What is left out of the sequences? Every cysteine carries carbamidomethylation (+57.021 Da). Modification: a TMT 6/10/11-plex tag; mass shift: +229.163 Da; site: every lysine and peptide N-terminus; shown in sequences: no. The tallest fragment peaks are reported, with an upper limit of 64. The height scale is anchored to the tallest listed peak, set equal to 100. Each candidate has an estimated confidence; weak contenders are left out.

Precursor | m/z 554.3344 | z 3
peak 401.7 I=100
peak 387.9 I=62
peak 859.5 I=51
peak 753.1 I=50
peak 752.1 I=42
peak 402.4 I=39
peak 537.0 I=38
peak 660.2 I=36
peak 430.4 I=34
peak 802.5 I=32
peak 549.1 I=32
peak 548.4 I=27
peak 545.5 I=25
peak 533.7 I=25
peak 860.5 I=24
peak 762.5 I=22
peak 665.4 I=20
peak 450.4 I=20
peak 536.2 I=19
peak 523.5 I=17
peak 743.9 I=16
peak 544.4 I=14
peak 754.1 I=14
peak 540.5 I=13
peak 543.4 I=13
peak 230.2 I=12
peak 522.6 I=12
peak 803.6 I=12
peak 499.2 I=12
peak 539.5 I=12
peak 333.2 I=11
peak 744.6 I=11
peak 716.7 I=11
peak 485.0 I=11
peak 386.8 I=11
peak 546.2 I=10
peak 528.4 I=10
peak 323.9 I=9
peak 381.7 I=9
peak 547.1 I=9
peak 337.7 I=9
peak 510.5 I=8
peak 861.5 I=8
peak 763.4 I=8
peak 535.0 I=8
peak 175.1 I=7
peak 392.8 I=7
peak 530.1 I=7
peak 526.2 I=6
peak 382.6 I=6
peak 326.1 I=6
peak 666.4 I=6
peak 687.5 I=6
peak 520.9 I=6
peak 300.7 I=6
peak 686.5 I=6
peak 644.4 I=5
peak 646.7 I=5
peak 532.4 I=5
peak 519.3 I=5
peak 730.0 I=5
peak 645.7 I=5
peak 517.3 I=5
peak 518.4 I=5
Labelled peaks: 175.1 y_1, 665.4 y_6, 333.2 y_6^2, 762.5 y_7, 381.7 y_7^2, 859.5 y_8, 430.4 y_8^2, 337.7 b_2^2, 802.5 b_3, 401.7 b_3^2, 450.4 b_4^2, 499.2 b_5^2, 660.2 b_8^2, 743.9 b_10^2, 326.1 y_3-NH3, 548.4 precursor-H2O^3, 666.4 y_6+i, 763.4 y_7+i, 803.6 b_3+i, 860.5 y_8+i
Match: KSQPPPPQPAR
Assignment confidence: 99%
Chemical formula: C69[13C]8H127N19[15N]2O19
Matched intensity: 42%
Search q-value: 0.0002
Neutral mass: 1659.981 Da

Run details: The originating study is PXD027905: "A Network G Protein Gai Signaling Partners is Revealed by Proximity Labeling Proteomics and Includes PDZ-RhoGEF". In terms of species, the sample is from Homo sapiens. For digestion, trypsin was used. Note that the data were acquired on Orbitrap Fusion with CID fragmentation. Expect fragment mass errors of up to 0.5 m/z.